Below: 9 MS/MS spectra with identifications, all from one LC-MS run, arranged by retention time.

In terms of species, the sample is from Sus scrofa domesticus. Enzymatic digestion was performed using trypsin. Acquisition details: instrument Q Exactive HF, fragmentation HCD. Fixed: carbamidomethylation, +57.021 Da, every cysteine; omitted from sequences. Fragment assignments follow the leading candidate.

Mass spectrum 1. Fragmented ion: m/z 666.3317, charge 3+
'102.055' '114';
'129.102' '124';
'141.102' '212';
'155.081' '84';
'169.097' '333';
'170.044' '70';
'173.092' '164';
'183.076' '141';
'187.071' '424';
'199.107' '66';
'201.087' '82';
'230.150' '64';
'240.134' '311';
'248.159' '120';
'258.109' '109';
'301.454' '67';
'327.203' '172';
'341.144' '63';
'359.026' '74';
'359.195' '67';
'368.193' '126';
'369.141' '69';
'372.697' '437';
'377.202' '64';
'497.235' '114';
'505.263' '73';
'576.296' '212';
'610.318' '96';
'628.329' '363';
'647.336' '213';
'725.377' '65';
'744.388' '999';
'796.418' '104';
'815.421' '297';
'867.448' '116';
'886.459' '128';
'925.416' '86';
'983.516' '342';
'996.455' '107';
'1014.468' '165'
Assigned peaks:
- 102.055: a1
- 129.102: y1-H2O
- 141.102: internal-AP-CO
- 169.097: internal-AP
- 173.092: a2
- 183.076: b2-H2O
- 187.071: internal-GE
- 199.107: internal-PT
- 201.087: b2
- 230.150: y2-H2O
- 240.134: internal-APA
- 248.159: y2
- 258.109: b3
- 327.203: internal-PTK
- 359.195: y3-H2O
- 368.193: internal-PAAQ
- 369.141: b4-H2O
- 372.697: y7 2+
- 377.202: y3
- 497.235: internal-PAAQE
- 505.263: y4
- 576.296: y5
- 628.329: internal-PTKTEA
- 647.336: y6
- 744.388: y7
- 815.421: y8
- 886.459: y9
- 925.416: b9-H2O
- 983.516: y10
- 996.455: b10-H2O
- 1014.468: b10
Proposed sequence: EAGEPTKTEAPAAPAAQETK
Confidence: secure, 99%
Formula: C84H137N23O33
Observed mass: 1995.973 Da
Stretches of unproven order: E1-A2, E4-A10, T19-K20

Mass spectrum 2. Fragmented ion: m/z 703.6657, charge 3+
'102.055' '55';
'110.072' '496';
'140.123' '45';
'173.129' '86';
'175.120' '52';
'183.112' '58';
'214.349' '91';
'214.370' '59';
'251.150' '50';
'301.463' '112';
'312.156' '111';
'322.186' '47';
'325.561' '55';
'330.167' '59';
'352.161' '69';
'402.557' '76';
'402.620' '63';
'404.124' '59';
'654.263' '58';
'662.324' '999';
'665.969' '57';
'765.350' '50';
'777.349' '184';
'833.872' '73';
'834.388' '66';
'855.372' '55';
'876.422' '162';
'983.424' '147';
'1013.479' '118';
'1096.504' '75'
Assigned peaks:
- 102.055: imm. E
- 110.072: imm. H
- 173.129: a2
- 175.120: y1
- 183.112: b2-H2O
- 251.150: internal-LH
- 312.156: b3-H2O
- 322.186: y2
- 330.167: b3
- 352.161: internal-HVD
- 404.124: internal-CDQ
- 662.324: y5
- 665.969: y16 3+
- 765.350: y12 2+
- 777.349: y6
- 833.872: y13 2+
- 855.372: b7
- 876.422: y7
- 983.424: b8
- 1013.479: y8
- 1096.504: b9
Proposed sequence: LSELHCDQLHVDPENFR
Confidence: secure, 99%
Formula: C90H137N27O30S
Observed mass: 2107.975 Da
Stretches of unproven order: S2-E3, C6-D7, P13-N15

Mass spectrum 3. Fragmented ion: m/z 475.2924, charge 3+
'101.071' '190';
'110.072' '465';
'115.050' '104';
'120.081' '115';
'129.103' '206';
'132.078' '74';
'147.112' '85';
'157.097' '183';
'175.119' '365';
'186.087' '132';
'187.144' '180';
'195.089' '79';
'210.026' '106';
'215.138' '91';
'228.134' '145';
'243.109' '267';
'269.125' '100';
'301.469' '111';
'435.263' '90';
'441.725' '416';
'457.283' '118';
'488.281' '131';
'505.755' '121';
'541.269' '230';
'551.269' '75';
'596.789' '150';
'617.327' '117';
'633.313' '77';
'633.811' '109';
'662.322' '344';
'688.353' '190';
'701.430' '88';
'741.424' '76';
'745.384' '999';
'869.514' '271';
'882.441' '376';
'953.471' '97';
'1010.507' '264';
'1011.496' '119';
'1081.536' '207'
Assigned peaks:
- 129.103: y1-H2O
- 147.112: y1
- 187.144: a2
- 215.138: b2
- 435.263: y8 2+
- 701.430: y6
- 869.514: y8
Proposed sequence: ITLNLPASTPLRK
Confidence: probable, 90%
Formula: C64H114N18O18
Observed mass: 1422.855 Da
Stretches of unproven order: I1-T2, L3-L5, P6-A7, S8-R12
Apparently also in the isolation window: VGGQAGAHGAEALER [z=3] - b2 157.097, y1 175.119, y4 488.281, b7 541.269, y5 617.327, y7 745.384, y8 882.441, y9 953.471, y11 1081.536

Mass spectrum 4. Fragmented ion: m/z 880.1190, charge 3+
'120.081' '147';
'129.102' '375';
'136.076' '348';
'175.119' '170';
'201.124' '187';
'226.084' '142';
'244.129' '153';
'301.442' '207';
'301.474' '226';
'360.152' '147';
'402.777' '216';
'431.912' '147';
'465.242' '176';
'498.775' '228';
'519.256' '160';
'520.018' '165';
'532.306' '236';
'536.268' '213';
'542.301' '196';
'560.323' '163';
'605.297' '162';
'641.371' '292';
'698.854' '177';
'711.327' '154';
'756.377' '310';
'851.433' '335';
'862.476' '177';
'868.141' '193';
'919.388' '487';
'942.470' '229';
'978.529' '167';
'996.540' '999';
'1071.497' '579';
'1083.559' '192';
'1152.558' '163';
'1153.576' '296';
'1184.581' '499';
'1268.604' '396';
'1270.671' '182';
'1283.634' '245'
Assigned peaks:
- 129.102: y1-H2O
- 244.129: internal-VSG
- 465.242: internal-PGPNV
- 498.775: y10 2+
- 532.306: y5
- 542.301: b5
- 641.371: b6
- 942.470: b9
- 978.529: y10-H2O
- 996.540: y10
- 1071.497: b10
- 1083.559: y11
- 1184.581: b11
- 1283.634: b12
Proposed sequence: RGSIQVDGEELVSGQSPGPNVAVNTK
Confidence: probable, 90%
Formula: C110H184N34O41
Observed mass: 2637.335 Da
Stretches of unproven order: R1-Q5, D7-E9, S13-Q15, P17-V21, A22-K26

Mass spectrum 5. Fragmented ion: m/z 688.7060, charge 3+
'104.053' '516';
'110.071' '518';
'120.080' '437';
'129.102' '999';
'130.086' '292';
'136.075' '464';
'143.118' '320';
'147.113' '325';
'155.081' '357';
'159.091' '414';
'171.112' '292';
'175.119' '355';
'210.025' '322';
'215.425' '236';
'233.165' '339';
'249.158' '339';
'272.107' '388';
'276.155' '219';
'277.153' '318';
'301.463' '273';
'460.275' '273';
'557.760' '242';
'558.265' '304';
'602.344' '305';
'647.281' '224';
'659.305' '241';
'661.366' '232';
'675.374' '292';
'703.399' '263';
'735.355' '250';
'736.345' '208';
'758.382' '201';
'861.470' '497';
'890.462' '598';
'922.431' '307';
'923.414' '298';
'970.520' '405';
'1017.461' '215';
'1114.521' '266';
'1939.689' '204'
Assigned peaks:
- 120.080: imm. F
- 129.102: y1-H2O
- 130.086: y1-NH3
- 147.113: y1
- 276.155: y2
- 460.275: y4
- 602.344: y6
- 703.399: y7
- 758.382: b15-H2O 2+
- 861.470: y9
Proposed sequence: KLLLFSDGNSQGTTAAAIEK
Confidence: probable, 90%
Formula: C90H150N24O31
Observed mass: 2063.096 Da
Stretches of unproven order: K1-Q11, G12-T13, A17-I18

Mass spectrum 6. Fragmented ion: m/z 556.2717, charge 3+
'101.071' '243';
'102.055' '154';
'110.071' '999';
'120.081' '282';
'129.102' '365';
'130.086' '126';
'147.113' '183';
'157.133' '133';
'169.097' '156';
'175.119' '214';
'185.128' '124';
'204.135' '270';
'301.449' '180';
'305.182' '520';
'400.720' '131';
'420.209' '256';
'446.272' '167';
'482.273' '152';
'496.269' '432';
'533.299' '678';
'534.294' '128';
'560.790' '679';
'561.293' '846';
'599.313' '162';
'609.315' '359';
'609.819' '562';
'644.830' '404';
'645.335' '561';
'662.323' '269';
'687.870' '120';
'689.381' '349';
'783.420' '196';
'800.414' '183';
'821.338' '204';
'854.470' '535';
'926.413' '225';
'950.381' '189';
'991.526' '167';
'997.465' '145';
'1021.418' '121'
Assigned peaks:
- 102.055: imm. E
- 120.081: imm. F
- 175.119: y1
- 446.272: y4
- 533.299: y5
- 821.338: b7
- 950.381: b8
- 1021.418: b9
Proposed sequence: DRFSAEDEALSSIAR
Confidence: probable, 90%
Formula: C69H111N21O27
Observed mass: 1665.793 Da
Stretches of unproven order: D1-D7, S12-A14
Apparently also in the isolation window: RLEAELAAHEPAIQGVLDTGK [z=4] - y1 147.113, y2 204.135, y3 305.182, y4 420.209, b5 599.313, y7 689.381, b8 854.470, b9 991.526

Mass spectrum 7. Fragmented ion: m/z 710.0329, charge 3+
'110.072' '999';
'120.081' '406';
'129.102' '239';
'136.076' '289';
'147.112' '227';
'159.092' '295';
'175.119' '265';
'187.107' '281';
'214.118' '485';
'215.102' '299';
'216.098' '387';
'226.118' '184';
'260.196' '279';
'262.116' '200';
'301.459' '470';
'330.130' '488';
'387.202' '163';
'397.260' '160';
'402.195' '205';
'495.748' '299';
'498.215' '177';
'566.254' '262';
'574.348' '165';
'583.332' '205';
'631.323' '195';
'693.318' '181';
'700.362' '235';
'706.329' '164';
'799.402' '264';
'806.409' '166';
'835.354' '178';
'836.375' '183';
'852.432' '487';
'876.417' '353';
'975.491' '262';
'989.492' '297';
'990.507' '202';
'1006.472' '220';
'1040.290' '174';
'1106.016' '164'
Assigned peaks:
- 110.072: imm. H
- 120.081: imm. F
- 129.102: y1-H2O
- 147.112: y1
- 214.118: b2
- 260.196: y2
- 631.323: y6
- 799.402: y16 2+
- 876.417: y9
- 975.491: y10
Proposed sequence: VNFAVVITDGHVTGSPCGGIK
Confidence: probable, 90%
Formula: C93H150N26O29S
Observed mass: 2127.077 Da
Stretches of unproven order: V1-N2, F3-V5, V6-H11, T13-S15, P16-G19

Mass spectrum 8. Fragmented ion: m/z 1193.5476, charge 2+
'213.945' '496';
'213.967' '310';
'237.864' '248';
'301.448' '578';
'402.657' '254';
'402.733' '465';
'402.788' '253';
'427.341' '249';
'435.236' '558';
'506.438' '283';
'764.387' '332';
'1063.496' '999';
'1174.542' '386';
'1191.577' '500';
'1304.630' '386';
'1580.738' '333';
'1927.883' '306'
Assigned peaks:
- 435.236: y3
- 764.387: y6
- 1063.496: y9
- 1174.542: y10-NH3
- 1191.577: y10
- 1304.630: y11
- 1927.883: y16
Proposed sequence: NGGETSEMYLIQPSDSIEPYR
Confidence: probable, 90%
Formula: C102H156N26O38S
Observed mass: 2385.081 Da
Stretches of unproven order: N1-T5, S6-L10, P13-D15, S16-E18, P19-R21

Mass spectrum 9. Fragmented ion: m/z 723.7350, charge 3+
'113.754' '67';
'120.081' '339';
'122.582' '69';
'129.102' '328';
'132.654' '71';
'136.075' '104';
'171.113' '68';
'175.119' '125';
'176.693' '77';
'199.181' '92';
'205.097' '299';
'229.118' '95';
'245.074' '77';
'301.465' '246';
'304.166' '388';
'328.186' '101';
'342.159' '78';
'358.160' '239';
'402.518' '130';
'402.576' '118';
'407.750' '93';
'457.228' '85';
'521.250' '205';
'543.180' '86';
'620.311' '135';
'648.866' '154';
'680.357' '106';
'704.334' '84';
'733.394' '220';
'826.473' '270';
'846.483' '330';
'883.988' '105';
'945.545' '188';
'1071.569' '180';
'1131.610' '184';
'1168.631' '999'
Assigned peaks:
- 120.081: imm. F
- 175.119: y1
- 205.097: b2
- 229.118: internal-LD
- 304.166: b3
- 328.186: internal-VLD
- 358.160: internal-LDE
- 457.228: internal-VLDE
- 648.866: y12 2+
- 826.473: y7
- 883.988: y16 2+
- 1071.569: y10
- 1168.631: y11
Proposed sequence: FGVVLDEIKPSSAPELQAIR
Confidence: probable, 90%
Formula: C98H161N25O30
Observed mass: 2168.183 Da
Stretches of unproven order: F1-G2, L5-I8, S11-A13, P14-I19